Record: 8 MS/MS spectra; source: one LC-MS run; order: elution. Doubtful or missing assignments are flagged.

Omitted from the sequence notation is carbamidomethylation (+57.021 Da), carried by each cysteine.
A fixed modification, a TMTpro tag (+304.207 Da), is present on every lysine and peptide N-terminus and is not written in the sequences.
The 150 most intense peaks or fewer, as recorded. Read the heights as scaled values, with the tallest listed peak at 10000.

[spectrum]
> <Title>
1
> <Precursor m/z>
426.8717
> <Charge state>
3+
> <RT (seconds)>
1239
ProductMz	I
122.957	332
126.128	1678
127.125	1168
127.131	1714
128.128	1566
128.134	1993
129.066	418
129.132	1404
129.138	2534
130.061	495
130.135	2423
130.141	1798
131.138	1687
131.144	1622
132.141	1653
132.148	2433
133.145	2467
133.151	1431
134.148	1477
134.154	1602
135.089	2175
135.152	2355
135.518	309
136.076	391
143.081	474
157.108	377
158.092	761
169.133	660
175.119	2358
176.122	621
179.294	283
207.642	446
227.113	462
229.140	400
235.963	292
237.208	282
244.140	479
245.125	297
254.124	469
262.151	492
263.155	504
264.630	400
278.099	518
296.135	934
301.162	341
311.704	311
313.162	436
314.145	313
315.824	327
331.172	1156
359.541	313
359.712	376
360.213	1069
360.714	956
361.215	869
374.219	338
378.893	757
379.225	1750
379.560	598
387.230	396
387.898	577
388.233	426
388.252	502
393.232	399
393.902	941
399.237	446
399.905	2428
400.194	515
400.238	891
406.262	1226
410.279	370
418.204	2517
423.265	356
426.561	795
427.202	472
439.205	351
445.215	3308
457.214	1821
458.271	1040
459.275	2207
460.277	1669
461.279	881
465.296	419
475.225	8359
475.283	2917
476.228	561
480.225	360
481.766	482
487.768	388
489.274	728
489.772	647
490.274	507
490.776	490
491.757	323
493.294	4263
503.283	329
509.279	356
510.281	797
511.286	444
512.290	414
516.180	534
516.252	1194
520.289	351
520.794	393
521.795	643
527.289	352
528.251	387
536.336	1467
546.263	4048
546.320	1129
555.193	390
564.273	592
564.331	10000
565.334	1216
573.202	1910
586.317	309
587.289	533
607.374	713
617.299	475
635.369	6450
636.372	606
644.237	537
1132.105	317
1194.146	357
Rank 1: TSAAAGSS[Phospho]SR
ID confidence: likely, 80%
Next best: TSAAAGSSS[Phospho]R - unlikely, 10%; TSAAAGS[Phospho]SSR - unlikely, 10%
The site of the modification is ambiguous.
Marked peaks for the leading candidate: 126.13 tag reporter, 127.13 tag reporter, 127.13 tag reporter, 128.13 tag reporter, 128.13 tag reporter, 129.07 int(AG), 129.13 tag reporter, 129.14 tag reporter, 130.14 tag reporter, 130.14 tag reporter, 131.14 tag reporter, 131.14 tag reporter, 132.14 tag reporter, 132.15 tag reporter, 133.15 tag reporter, 133.15 tag reporter, 134.15 tag reporter, 134.15 tag reporter, 135.15 tag reporter, 143.08 int(AA), 157.11 y1-H2O+, 158.09 y1-NH3+, 175.12 y1+, 176.12 y1+ M+1, 244.14 y2-H2O+, 245.13 y2-NH3+, 262.15 y2+, 278.10 y5-H2O++, 331.17 y3-H3PO4+, 406.26 b1+, 418.20 y4-H3PO4+, 465.30 a2+, 475.23 y5-H3PO4+, 475.28 b2-H2O+, 476.23 y5-H3PO4+ M+1, 493.29 b2+, 516.18 y4+, 536.34 a3+, 546.26 y6-H3PO4+, 546.32 b3-H2O+, 555.19 y5-H2O+, 564.33 b3+, 565.33 b3+ M+1, 573.20 y5+, 607.37 a4+, 617.30 y7-H3PO4+, 635.37 b4+, 636.37 b4+ M+1, 644.24 y6+

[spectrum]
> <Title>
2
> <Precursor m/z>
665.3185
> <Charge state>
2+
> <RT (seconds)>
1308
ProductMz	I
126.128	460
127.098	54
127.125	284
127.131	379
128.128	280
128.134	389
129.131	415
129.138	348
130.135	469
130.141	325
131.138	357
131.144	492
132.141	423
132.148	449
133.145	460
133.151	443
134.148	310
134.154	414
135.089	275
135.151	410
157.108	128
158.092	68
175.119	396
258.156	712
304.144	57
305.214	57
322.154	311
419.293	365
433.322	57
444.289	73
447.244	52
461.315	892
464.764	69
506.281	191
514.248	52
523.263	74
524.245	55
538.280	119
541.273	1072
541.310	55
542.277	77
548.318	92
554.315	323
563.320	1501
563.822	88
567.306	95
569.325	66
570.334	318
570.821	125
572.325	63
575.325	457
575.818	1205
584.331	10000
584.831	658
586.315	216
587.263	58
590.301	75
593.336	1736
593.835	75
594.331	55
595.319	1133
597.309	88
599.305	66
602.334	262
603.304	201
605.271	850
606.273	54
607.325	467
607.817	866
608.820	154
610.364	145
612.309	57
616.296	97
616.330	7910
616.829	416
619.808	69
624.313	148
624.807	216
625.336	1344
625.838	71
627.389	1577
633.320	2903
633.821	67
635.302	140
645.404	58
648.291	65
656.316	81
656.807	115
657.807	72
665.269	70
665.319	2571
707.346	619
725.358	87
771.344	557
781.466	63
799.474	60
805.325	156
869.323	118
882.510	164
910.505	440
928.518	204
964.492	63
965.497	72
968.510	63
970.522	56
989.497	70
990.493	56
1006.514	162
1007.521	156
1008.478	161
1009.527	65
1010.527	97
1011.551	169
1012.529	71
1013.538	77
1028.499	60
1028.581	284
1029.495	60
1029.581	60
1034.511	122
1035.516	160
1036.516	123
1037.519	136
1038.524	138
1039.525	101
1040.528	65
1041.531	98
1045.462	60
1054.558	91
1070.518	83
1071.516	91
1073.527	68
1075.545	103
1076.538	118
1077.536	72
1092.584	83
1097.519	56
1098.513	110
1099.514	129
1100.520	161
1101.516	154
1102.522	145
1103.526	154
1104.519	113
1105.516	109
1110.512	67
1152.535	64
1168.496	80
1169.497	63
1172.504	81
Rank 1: RPS[Phospho]PGEM[Oxidation]R
ID confidence: confident, 99%
PTMs: phosphorylation on S3 and oxidation on M7; Backbone bonds with an ion: 4 of 7; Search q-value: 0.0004; Stretches of unproven order: P2-S3, P4-E6
Marked peaks: 126.13 tag reporter, 127.13 tag reporter, 127.13 tag reporter, 128.13 tag reporter, 128.13 tag reporter, 129.13 tag reporter, 129.14 tag reporter, 130.14 tag reporter, 130.14 tag reporter, 131.14 tag reporter, 131.14 tag reporter, 132.14 tag reporter, 132.15 tag reporter, 133.15 tag reporter, 133.15 tag reporter, 134.15 tag reporter, 134.15 tag reporter, 135.15 tag reporter, 157.11 y1-H2O+, 158.09 y1-NH3+, 175.12 y1+, 258.16 y2-CH4SO+, 304.14 y2-H2O+, 305.21 cleaved tag, 322.15 y2+, 433.32 a1+, 461.32 b1+, 541.27 y5-CH4SO+, 542.28 y5-CH4SO+ M+1, 587.26 y5-H2O+, 605.27 y5+, 606.27 y5+ M+1, 616.33 precursor-H3PO4++, 616.83 precursor-H3PO4++ M+1, 627.39 b3-H3PO4+, 633.32 precursor-CH4SO++, 633.82 precursor-CH4SO++ M+1, 656.32 precursor-H2O++, 656.81 precursor-NH3++, 665.32 precursor++, 725.36 b3+, 771.34 y7-H3PO4+, 781.47 b5-H3PO4+, 805.33 y7-CH4SO+, 869.32 y7+, 910.51 b6-H3PO4+, 1008.48 b6+

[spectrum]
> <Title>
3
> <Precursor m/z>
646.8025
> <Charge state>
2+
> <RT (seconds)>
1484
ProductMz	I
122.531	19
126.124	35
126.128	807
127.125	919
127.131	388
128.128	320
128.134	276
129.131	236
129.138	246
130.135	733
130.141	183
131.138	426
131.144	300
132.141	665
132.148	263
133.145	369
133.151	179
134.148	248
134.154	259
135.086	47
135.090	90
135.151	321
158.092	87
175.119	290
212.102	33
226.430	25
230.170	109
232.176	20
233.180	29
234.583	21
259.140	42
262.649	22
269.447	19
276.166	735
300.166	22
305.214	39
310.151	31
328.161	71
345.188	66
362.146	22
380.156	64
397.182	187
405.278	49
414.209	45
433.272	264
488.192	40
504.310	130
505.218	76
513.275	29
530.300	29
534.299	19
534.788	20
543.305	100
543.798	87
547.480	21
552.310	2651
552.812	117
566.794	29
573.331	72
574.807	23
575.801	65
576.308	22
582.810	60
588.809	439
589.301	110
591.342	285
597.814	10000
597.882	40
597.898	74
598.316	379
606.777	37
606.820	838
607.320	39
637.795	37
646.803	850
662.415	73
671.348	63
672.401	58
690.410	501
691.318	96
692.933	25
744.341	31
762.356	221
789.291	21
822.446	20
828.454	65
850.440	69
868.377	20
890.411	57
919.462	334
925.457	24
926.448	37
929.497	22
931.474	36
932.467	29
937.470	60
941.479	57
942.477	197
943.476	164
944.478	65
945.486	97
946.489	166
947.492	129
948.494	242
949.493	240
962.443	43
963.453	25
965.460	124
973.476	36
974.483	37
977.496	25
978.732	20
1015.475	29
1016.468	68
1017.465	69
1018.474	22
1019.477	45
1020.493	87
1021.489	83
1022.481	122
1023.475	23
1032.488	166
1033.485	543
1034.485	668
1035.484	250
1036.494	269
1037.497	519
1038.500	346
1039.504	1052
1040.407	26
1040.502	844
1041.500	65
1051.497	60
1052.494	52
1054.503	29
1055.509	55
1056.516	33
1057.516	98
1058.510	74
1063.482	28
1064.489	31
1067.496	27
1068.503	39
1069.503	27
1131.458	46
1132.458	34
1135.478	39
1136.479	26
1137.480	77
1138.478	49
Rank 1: QASVCS[Phospho]TR
ID confidence: confident, 98%
PTMs: phosphorylation on S6; Backbone bonds with an ion: 7 of 7; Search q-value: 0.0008; Stretches of unproven order: none
Marked peaks: 126.12 tag reporter, 126.13 tag reporter, 127.13 tag reporter, 127.13 tag reporter, 128.13 tag reporter, 128.13 tag reporter, 129.13 tag reporter, 129.14 tag reporter, 130.14 tag reporter, 130.14 tag reporter, 131.14 tag reporter, 131.14 tag reporter, 132.14 tag reporter, 132.15 tag reporter, 133.15 tag reporter, 133.15 tag reporter, 134.15 tag reporter, 134.15 tag reporter, 135.15 tag reporter, 158.09 y1-NH3+, 175.12 y1+, 259.14 y2-NH3+, 276.17 y2+, 305.21 cleaved tag, 345.19 y3-H3PO4+, 405.28 a1+, 433.27 b1+, 504.31 b2+, 505.22 y4-H3PO4+, 573.33 b3-H2O+, 591.34 b3+, 597.81 precursor-H3PO4++, 598.32 precursor-H3PO4++ M+1, 637.80 precursor-H2O++, 646.80 precursor++, 662.42 a4+, 672.40 b4-H2O+, 690.41 b4+, 691.32 y6-H3PO4+, 762.36 y7-H3PO4+, 789.29 y6+, 822.45 a5+, 850.44 b5+, 919.46 b6-H3PO4+

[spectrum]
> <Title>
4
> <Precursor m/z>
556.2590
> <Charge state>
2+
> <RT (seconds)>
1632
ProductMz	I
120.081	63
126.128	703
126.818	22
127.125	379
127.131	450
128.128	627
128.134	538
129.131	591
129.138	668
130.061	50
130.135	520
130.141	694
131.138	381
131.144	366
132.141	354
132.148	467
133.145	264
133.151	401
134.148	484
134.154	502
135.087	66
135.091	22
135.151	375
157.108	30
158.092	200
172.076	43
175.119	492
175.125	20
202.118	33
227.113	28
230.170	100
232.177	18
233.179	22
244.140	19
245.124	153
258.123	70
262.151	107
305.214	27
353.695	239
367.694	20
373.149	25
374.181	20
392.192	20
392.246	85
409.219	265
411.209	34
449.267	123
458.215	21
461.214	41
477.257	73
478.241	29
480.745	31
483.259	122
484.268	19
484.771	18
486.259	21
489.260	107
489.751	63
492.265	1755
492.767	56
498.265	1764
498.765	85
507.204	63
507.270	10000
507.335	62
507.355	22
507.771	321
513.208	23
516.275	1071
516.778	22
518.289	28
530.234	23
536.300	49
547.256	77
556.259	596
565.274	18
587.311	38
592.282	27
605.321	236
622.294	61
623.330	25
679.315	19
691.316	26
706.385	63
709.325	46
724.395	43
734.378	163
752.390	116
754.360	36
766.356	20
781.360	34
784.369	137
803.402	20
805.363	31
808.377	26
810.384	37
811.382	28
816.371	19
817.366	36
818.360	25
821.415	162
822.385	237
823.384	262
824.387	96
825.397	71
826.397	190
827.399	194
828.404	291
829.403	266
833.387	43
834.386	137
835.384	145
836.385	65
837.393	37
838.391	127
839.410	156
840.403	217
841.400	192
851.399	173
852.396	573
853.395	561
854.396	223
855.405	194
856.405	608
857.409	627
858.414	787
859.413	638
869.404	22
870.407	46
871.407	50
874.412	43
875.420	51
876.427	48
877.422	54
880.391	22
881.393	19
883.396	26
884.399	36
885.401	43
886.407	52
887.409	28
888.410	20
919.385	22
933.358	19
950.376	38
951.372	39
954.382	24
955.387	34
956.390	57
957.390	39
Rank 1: SGS[Phospho]SFSR
ID confidence: possible, 50%
Next best: SGSS[Phospho]FSR - possible, 45%
The site of the modification is ambiguous.
Marked peaks for the leading candidate: 120.08 F immonium, 126.13 tag reporter, 127.13 tag reporter, 127.13 tag reporter, 128.13 tag reporter, 128.13 tag reporter, 129.13 tag reporter, 129.14 tag reporter, 130.14 tag reporter, 130.14 tag reporter, 131.14 tag reporter, 131.14 tag reporter, 132.14 tag reporter, 132.15 tag reporter, 133.15 tag reporter, 133.15 tag reporter, 134.15 tag reporter, 134.15 tag reporter, 135.15 tag reporter, 157.11 y1-H2O+, 158.09 y1-NH3+, 175.12 y1+, 244.14 y2-H2O+, 245.12 y2-NH3+, 262.15 y2+, 305.21 cleaved tag, 392.19 y3-NH3+, 392.25 b1+, 409.22 y3+, 449.27 b2+, 478.24 y4-H2O+, 507.27 precursor-H3PO4++, 507.77 precursor-H3PO4++ M+1, 518.29 b3-H3PO4+, 547.26 precursor-H2O++, 556.26 precursor++, 565.27 y5-H3PO4+, 605.32 b4-H3PO4+, 622.29 y6-H3PO4+, 752.39 b5-H3PO4+, 839.41 b6-H3PO4+, 919.39 b6-H2O+

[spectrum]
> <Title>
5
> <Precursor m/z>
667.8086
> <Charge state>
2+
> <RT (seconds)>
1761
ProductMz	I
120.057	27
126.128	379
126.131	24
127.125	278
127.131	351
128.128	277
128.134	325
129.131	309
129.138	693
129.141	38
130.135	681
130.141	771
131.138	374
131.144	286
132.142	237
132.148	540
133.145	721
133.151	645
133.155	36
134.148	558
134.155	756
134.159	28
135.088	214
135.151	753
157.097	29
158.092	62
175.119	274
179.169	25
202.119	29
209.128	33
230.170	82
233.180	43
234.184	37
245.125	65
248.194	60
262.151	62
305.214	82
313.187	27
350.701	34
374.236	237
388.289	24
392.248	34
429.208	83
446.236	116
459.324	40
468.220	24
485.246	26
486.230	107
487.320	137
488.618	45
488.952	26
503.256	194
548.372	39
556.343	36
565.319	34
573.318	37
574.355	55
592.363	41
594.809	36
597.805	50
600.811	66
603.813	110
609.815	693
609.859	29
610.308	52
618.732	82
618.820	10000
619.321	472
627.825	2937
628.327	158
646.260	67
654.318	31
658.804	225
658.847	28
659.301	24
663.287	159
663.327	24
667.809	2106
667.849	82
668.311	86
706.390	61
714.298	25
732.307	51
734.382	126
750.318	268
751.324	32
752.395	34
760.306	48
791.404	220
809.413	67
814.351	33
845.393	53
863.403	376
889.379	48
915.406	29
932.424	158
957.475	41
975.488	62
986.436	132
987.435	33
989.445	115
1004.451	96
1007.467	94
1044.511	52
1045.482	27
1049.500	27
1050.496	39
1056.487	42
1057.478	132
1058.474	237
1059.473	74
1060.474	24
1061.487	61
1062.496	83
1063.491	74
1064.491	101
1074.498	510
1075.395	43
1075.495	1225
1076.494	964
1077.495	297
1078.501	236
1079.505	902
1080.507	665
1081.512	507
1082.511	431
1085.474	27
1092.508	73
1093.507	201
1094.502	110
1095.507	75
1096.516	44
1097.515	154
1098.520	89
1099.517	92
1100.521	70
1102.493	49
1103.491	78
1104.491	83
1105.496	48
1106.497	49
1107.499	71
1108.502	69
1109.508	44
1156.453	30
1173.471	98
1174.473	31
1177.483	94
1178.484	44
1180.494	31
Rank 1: S[Phospho]ISCGPSSR
ID confidence: confident, 99%
PTMs: phosphorylation on S1; Backbone bonds with an ion: 8 of 8; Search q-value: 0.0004; Stretches of unproven order: none
Marked peaks: 126.13 tag reporter, 126.13 tag reporter, 127.13 tag reporter, 127.13 tag reporter, 128.13 tag reporter, 128.13 tag reporter, 129.13 tag reporter, 129.14 tag reporter, 129.14 tag reporter, 130.14 tag reporter, 130.14 tag reporter, 131.14 tag reporter, 131.14 tag reporter, 132.14 tag reporter, 132.15 tag reporter, 133.15 tag reporter, 133.15 tag reporter, 133.16 tag reporter, 134.15 tag reporter, 134.16 tag reporter, 134.16 tag reporter, 135.15 tag reporter, 158.09 y1-NH3+, 175.12 y1+, 245.13 y2-NH3+, 262.15 y2+, 305.21 cleaved tag, 429.21 y4-NH3+, 446.24 y4+, 485.25 y5-H2O+, 486.23 y5-NH3+, 487.32 b2-H3PO4+, 503.26 y5+, 574.36 b3-H3PO4+, 618.82 precursor-H3PO4++, 619.32 precursor-H3PO4++ M+1, 646.26 y6-NH3+, 654.32 b3-H2O+, 658.80 precursor-H2O++, 659.30 precursor-H2O++ M+1, 663.29 y6+, 667.81 precursor++, 668.31 precursor++ M+1, 732.31 y7-H2O+, 734.38 b4-H3PO4+, 750.32 y7+, 751.32 y7+ M+1, 791.40 b5-H3PO4+, 814.35 b4-H2O+, 845.39 y8-H2O+, 863.40 y8+, 889.38 b5+, 975.49 b7-H3PO4+, 986.44 b6+, 987.44 b6+ M+1

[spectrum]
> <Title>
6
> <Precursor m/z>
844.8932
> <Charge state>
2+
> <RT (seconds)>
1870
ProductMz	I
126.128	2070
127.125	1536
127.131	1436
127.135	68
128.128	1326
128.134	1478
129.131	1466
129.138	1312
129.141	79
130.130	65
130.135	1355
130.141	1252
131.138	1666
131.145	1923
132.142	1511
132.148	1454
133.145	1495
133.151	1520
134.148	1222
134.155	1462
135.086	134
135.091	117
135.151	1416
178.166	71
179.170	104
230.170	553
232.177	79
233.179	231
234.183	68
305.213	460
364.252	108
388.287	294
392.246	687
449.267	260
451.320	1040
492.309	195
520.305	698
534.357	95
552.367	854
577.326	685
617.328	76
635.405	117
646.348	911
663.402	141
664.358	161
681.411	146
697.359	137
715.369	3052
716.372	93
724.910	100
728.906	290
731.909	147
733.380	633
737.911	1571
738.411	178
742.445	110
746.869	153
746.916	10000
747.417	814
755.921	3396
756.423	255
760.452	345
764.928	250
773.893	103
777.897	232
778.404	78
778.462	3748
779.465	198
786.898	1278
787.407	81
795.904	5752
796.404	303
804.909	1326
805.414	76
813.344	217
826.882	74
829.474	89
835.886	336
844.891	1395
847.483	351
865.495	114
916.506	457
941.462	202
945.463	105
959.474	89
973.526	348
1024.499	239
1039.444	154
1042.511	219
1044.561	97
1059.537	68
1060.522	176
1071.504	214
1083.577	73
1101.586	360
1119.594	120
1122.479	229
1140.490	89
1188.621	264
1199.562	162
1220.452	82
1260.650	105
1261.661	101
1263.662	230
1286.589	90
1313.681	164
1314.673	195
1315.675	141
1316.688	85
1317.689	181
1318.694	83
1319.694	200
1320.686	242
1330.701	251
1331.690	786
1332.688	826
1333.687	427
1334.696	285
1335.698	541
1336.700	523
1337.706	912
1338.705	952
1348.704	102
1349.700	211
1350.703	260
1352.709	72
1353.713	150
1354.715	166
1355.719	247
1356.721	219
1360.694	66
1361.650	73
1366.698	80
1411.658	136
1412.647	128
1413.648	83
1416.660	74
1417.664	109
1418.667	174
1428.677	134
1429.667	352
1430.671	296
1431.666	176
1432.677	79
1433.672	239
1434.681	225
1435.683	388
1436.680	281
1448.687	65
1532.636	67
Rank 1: SGAGS[Phospho]S[Phospho]PETK
ID confidence: confident, 99%
PTMs: phosphorylation on S5 and phosphorylation on S6; Backbone bonds with an ion: 9 of 9; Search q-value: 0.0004; Stretches of unproven order: none
Marked peaks: 126.13 tag reporter, 127.13 tag reporter, 127.13 tag reporter, 127.14 tag reporter, 128.13 tag reporter, 128.13 tag reporter, 129.13 tag reporter, 129.14 tag reporter, 129.14 tag reporter, 130.13 tag reporter, 130.14 tag reporter, 130.14 tag reporter, 131.14 tag reporter, 131.15 tag reporter, 132.14 tag reporter, 132.15 tag reporter, 133.15 tag reporter, 133.15 tag reporter, 134.15 tag reporter, 134.16 tag reporter, 135.15 tag reporter, 305.21 cleaved tag, 364.25 a1+, 392.25 b1+, 449.27 b2+, 451.32 y1+, 492.31 a3+, 520.31 b3+, 534.36 y2-H2O+, 552.37 y2+, 577.33 b4+, 646.35 b5-H3PO4+, 663.40 y3-H2O+, 681.41 y3+, 760.45 y4-H2O+, 778.46 y4+, 779.47 y4+ M+1, 795.90 precursor-H3PO4++, 796.40 precursor-H3PO4++ M+1, 813.34 b6-H3PO4+, 835.89 precursor-H2O++, 844.89 precursor++, 847.48 y5-H3PO4+, 945.46 y5+, 1039.44 b8-H3PO4+, 1071.50 y7-H3PO4+, 1140.49 b9-H3PO4+, 1199.56 y9-H3PO4+, 1220.45 b9-H2O+

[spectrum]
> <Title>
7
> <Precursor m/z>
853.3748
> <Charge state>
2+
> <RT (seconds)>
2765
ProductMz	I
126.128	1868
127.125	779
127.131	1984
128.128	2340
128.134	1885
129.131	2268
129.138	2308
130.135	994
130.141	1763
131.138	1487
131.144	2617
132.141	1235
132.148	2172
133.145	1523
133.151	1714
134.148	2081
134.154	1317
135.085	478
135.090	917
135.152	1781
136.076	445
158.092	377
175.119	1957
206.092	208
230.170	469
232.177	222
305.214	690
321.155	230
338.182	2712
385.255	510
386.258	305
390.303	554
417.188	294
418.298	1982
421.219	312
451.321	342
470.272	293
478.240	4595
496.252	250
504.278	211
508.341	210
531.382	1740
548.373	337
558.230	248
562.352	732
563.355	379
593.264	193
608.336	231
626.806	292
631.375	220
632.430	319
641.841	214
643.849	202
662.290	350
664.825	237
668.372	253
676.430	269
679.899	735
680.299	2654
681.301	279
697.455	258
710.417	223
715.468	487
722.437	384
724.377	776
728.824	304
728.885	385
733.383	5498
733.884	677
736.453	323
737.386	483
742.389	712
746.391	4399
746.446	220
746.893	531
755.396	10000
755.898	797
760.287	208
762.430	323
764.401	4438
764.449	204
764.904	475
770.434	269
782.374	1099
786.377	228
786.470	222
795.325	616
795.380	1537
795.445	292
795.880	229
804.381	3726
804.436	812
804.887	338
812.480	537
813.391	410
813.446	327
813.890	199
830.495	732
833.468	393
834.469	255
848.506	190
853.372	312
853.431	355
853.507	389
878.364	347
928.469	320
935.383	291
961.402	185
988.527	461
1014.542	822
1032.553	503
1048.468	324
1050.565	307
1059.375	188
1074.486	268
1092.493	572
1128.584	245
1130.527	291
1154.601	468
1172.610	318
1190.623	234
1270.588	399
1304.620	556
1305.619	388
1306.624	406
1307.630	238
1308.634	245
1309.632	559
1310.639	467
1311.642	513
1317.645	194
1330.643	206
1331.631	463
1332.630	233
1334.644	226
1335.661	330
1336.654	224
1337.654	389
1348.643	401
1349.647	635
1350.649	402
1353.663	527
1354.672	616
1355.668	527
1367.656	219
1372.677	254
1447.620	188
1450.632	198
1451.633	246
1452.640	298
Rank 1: LITT[Phospho]DSDGT[Phospho]YR
ID confidence: probable, 95%
PTMs: phosphorylation on T4 and phosphorylation on T9; Backbone bonds with an ion: 8 of 10; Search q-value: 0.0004; Stretches of unproven order: S6-D7, G8-T9
Marked peaks: 126.13 tag reporter, 127.13 tag reporter, 127.13 tag reporter, 128.13 tag reporter, 128.13 tag reporter, 129.13 tag reporter, 129.14 tag reporter, 130.14 tag reporter, 130.14 tag reporter, 131.14 tag reporter, 131.14 tag reporter, 132.14 tag reporter, 132.15 tag reporter, 133.15 tag reporter, 133.15 tag reporter, 134.15 tag reporter, 134.15 tag reporter, 135.15 tag reporter, 136.08 Y immonium, 158.09 y1-NH3+, 175.12 y1+, 305.21 cleaved tag, 321.16 y2-NH3+, 338.18 y2+, 390.30 a1+, 418.30 b1+, 421.22 y3-H3PO4+, 478.24 y4-H3PO4+, 531.38 b2+, 593.26 y5-H3PO4+, 632.43 b3+, 680.30 y6-H3PO4+, 681.30 y6-H3PO4+ M+1, 715.47 b4-H3PO4+, 795.33 y7-H3PO4+, 804.38 precursor-H3PO4++, 804.89 precursor-H3PO4++ M+1, 813.45 b4+, 830.50 b5-H3PO4+, 853.37 precursor++, 928.47 b5+, 1032.55 b7-H3PO4+, 1130.53 b7+, 1270.59 b9-H3PO4+

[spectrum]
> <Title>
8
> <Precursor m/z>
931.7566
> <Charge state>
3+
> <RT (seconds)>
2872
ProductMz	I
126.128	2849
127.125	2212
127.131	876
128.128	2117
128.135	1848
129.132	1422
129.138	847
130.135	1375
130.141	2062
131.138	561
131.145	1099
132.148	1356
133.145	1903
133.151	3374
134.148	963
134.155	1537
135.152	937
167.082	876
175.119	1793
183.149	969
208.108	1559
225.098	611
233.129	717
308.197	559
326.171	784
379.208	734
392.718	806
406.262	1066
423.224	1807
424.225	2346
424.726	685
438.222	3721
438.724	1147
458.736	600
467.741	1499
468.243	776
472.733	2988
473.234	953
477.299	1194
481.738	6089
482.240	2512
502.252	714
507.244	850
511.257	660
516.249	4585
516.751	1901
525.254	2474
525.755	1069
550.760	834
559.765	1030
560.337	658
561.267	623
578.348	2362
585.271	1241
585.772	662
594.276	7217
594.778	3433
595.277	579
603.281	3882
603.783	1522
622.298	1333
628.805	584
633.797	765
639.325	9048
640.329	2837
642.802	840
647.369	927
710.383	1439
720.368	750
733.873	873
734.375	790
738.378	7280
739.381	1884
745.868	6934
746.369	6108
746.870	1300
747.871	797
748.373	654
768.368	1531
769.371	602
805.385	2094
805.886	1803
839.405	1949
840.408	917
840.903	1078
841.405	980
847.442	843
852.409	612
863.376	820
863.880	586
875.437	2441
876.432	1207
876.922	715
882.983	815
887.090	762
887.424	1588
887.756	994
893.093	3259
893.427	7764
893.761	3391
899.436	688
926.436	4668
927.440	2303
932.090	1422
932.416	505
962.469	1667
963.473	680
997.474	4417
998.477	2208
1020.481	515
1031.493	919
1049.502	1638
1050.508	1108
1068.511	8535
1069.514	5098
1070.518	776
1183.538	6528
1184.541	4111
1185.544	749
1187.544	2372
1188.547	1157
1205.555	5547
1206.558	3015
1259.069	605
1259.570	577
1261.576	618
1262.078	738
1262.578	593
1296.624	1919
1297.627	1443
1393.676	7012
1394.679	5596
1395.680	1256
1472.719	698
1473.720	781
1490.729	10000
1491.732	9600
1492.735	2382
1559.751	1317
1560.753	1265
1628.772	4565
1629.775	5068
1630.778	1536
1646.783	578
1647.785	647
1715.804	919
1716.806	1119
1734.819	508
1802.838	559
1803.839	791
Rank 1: TATCHSSSS[Phospho]PPIDAASAEPYGFR
ID confidence: probable, 95%
PTMs: phosphorylation on S9; Backbone bonds with an ion: 19 of 22; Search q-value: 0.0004; Stretches of unproven order: S8-S9, P19-Y20, G21-F22
Marked peaks: 126.13 tag reporter, 127.13 tag reporter, 127.13 tag reporter, 128.13 tag reporter, 128.14 tag reporter, 129.13 tag reporter, 129.14 tag reporter, 130.14 tag reporter, 130.14 tag reporter, 131.14 tag reporter, 131.15 tag reporter, 132.15 tag reporter, 133.15 tag reporter, 133.15 tag reporter, 134.15 tag reporter, 134.16 tag reporter, 135.15 tag reporter, 175.12 y1+, 225.10 int(HS), 308.20 int(PPI), 326.17 int(PID), 379.21 y3+, 406.26 b1+, 423.22 int(PPID), 438.22 b5++, 438.72 b5++ M+1, 468.24 int(PIDAA), 472.73 b6-H2O++, 473.23 b6-H2O++ M+1, 477.30 b2+, 481.74 b6++, 482.24 b6++ M+1, 516.25 b7-H2O++, 516.75 b7-H2O++ M+1, 525.25 b7++, 525.76 b7++ M+1, 559.77 b8-H2O++, 560.34 b3-H2O+, 578.35 b3+, 603.28 b9-H3PO4++, 603.78 b9-H3PO4++ M+1, 622.30 y5-NH3+, 639.33 y5+, 640.33 y5+ M+1, 710.38 a4+, 720.37 b4-H2O+, 738.38 b4+, 739.38 b4+ M+1, 745.87 y14++, 746.37 y14++ M+1, 746.87 y14++ M+2, 768.37 y6+, 769.37 y6+ M+1, 839.41 y7+, 840.41 y7+ M+1, 841.41 y7+ M+2, 847.44 a5+, 863.38 b13++, 863.88 b13++ M+1, 875.44 b5+, 926.44 y8+, 927.44 y8+ M+1, 962.47 b6+, 963.47 b6+ M+1, 997.47 y9+, 998.48 y9+ M+1, 1031.49 b7-H2O+, 1049.50 b7+, 1050.51 b7+ M+1, 1068.51 y10+, 1069.51 y10+ M+1, 1070.52 y10+ M+2, 1183.54 y11+, 1184.54 y11+ M+1, 1185.54 y11+ M+2, 1187.54 b21-H3PO4++, 1205.56 b9-H3PO4+, 1206.56 b9-H3PO4+ M+1, 1296.62 y12+, 1297.63 y12+ M+1, 1393.68 y13+, 1394.68 y13+ M+1, 1395.68 y13+ M+2, 1472.72 y14-H2O+, 1473.72 y14-H2O+ M+1, 1490.73 y14+, 1491.73 y14+ M+1, 1492.74 y14+ M+2, 1559.75 y15-H3PO4+, 1560.75 y15-H3PO4+ M+1, 1646.78 y16-H3PO4+, 1647.79 y16-H3PO4+ M+1

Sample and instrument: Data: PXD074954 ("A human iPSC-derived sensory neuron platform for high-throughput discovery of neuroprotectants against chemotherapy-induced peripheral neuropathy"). The sample analysed here came from Homo sapiens. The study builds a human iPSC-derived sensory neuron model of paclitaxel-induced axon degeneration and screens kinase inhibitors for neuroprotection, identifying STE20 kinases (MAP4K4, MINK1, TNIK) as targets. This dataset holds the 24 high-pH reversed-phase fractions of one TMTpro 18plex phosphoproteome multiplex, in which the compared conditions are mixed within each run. Proteolytic enzyme: trypsin. Acquisition details: instrument Orbitrap Ascend, fragmentation HCD.